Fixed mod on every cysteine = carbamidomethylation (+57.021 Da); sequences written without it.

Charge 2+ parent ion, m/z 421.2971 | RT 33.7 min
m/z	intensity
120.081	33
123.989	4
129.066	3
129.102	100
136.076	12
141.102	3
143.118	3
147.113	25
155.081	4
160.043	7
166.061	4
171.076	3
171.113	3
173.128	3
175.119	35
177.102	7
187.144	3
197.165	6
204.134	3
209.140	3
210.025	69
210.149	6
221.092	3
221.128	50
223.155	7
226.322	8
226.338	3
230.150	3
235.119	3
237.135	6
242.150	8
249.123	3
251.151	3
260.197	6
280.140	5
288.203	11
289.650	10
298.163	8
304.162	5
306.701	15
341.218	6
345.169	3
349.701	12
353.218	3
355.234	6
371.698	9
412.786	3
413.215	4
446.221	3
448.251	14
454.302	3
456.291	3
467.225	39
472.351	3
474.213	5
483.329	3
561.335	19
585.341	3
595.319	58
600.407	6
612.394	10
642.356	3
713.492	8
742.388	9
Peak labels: 147.113 y(1), 260.197 y(2), 472.351 y(4), 600.407 y(5), 713.492 y(6), 483.329 b(4), 129.102 y(1)-H2O, 353.218 b(3)-NH3, 412.786 precursor-NH3 2+
Best candidate: KIQLVLK - probable, 90%
Theoretical neutral mass: 840.5797 Da
Precursor mass error: -0.0 ppm
Protein match: Heat shock 70 kDa protein 4L (Hspa4l, F7F2F3)
Residues: 887-893

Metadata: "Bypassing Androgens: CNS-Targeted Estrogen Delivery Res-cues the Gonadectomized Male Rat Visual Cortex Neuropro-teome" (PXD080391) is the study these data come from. Sample organism: Rattus norvegicus. Sample details: strain: Brown Norway; material: visual cortex. Proteolysis was carried out with trypsin. The peptides were measured on Orbitrap Exploris 480.